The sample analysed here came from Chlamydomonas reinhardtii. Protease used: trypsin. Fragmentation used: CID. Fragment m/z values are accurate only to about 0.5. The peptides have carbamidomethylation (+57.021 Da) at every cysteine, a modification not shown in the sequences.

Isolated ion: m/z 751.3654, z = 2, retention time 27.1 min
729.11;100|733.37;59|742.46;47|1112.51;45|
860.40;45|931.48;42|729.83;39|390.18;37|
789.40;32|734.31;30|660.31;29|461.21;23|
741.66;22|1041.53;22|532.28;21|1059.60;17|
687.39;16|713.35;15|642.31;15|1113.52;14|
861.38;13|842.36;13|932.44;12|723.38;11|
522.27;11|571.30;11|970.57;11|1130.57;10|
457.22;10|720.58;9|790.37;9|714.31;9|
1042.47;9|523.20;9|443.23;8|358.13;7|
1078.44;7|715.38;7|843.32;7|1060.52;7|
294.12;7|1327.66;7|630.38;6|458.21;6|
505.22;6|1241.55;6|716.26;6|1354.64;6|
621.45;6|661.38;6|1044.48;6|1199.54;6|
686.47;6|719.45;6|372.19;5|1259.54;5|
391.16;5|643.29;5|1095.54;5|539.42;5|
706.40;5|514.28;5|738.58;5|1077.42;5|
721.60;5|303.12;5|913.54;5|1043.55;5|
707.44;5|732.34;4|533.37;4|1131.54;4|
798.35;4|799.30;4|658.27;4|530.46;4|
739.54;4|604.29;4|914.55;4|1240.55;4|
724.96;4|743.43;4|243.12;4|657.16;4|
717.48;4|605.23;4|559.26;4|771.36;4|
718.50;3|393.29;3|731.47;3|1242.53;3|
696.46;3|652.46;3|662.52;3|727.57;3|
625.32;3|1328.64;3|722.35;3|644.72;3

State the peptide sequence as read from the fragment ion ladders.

The precursor ion at m/z 751.3654 carries charge 2+, so its neutral mass is 1500.716 Da.

y ions read from the C-terminal end; the starting point is water plus a proton (19.018):
y2 303.12: +284.10 = a gap that could be F + H, or H + M(+15.99), or K/Q + R
y3 390.18: +87.06 = S
y4 461.21: +71.03 = A
y5 532.28: +71.07 = A
y6 660.31: +128.03 = K/Q
y7 789.40: +129.09 = E
y8 860.40: +71.00 = A
y9 931.48: +71.08 = A
y10 1059.60: +128.12 = K/Q
y11 1130.57: +70.97 = A
y12 1259.54: +128.97 = E
Remaining mass between the last y ion and MH+: 242.18 = a gap that could be E + L/I, or K/Q + N

Series: b; read from: N-terminus; start: a proton (1.007):
b2 243.12: +242.11 = a gap that could be E + L/I, or K/Q + N
b4 443.23: +200.11 = a gap that could be A + E, or L/I + S, or T + V
b5 571.30: +128.07 = K/Q
b6 642.31: +71.01 = A
b7 713.35: +71.04 = A
b8 842.36: +129.01 = E
b9 970.57: +128.21 = K/Q
b11 1112.51: +141.94 = perhaps A + A
b12 1199.54: +87.03 = S
b13 1327.66: +128.12 = K/Q
Last b ion to MH+ minus water: 156.05 = R

What the steps support is <gap 242.11>EA(K/Q)AAE(K/Q)AAS(K/Q)R; they leave the rest open.

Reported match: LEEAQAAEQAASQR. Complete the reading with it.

242.11 Da is LE, whose residues add up to 242.127.
The whole peptide comes to 1500.717 Da, against 1500.716 measured.

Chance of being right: 99%
Interpreted peaks:
* 243.12 = b_2
* 303.12 = y_2
* 390.18 = y_3
* 391.16 = y_3 M+1
* 443.23 = b_4
* 457.22 = y_9-H2O++
* 461.21 = y_4
* 514.28 = y_5-H2O
* 532.28 = y_5
* 533.37 = y_5 M+1
* 571.30 = b_5
* 625.32 = b_6-NH3
* 642.31 = b_6
* 660.31 = y_6
* 661.38 = y_6 M+1
* 713.35 = b_7
* 714.31 = b_7 M+1
* 742.46 = prec-H2O++
* 771.36 = y_7-H2O
* 789.40 = y_7
* 790.37 = y_7 M+1
* 842.36 = b_8
* 860.40 = y_8
* 861.38 = y_8 M+1
* 913.54 = y_9-H2O
* 931.48 = y_9
* 932.44 = y_9 M+1
* 970.57 = b_9
* 1041.53 = b_10 or y_10-H2O
* 1059.60 = y_10
* 1060.52 = y_10 M+1
* 1095.54 = b_11-NH3
* 1112.51 = b_11
* 1130.57 = y_11
* 1131.54 = y_11 M+1
* 1199.54 = b_12
* 1241.55 = y_12-H2O
* 1259.54 = y_12
* 1327.66 = b_13
* 1328.64 = b_13 M+1